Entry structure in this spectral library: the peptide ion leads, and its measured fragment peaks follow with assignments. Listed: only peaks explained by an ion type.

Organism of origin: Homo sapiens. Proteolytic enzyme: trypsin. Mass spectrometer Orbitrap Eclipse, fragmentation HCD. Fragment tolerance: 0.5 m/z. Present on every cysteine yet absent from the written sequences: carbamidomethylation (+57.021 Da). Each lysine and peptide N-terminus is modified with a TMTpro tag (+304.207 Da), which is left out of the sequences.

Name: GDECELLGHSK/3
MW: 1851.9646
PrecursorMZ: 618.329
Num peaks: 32
366.92 28 y4^2
423.37 18 y5^2
448.31 10 b5^2
451.38 29 y1
452.20 5 y1 iso1
477.30 18 b2
480.03 7 y6^2
504.77 6 b6^2
520.43 5 y2-18
538.45 98 y2
539.43 12 y2 iso1
578.48 4 a3
606.39 33 b3
612.57 17 p-18^3
657.50 7 y3-18
675.46 39 y3
676.49 9 y3 iso1
702.13 10 b10^2
714.57 5 y4-18
732.57 71 y4
733.48 16 y4 iso1
766.45 21 b4
845.78 30 y5
895.56 100 b5
896.59 23 b5 iso1
958.82 7 y6
1008.67 52 b6
1009.55 17 b6 iso1
1121.80 30 b7
1122.77 6 b7 iso1
1178.81 35 b8
1179.75 12 b8 iso1
Conf.: very high, 99%

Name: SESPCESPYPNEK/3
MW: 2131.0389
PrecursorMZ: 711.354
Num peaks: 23
396.37 82 y4^2
451.49 35 y1
452.47 8 y1 iso1
477.88 8 y5^2
521.44 19 b2
526.30 7 y6^2
562.49 10 y2-18
580.51 29 y2
608.48 73 b3
609.36 13 b3 iso1
677.48 9 y3-17 or a4
694.54 31 y3
774.47 12 y4-17
791.61 100 y4
792.51 16 y4 iso1
847.52 20 b5-18
865.61 15 b5
954.72 10 y5
994.57 17 b6
1051.69 20 y6
1081.63 35 b7
1082.61 9 b7 iso1
1341.86 12 b9
Conf.: very high, 99%

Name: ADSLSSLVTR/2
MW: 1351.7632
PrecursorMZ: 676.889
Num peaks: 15
348.26 10 a1
358.30 9 y3-17
376.36 16 b1
491.33 31 b2
578.37 9 b3
667.89 10 p-18^2
691.45 16 b4
778.57 13 b5
847.52 14 b6-18
848.38 5 b6-18 iso1
862.71 100 y8
863.74 13 y8 iso1
977.65 18 y9
1077.70 19 b8
1178.84 8 b9
Conf.: very high, 99%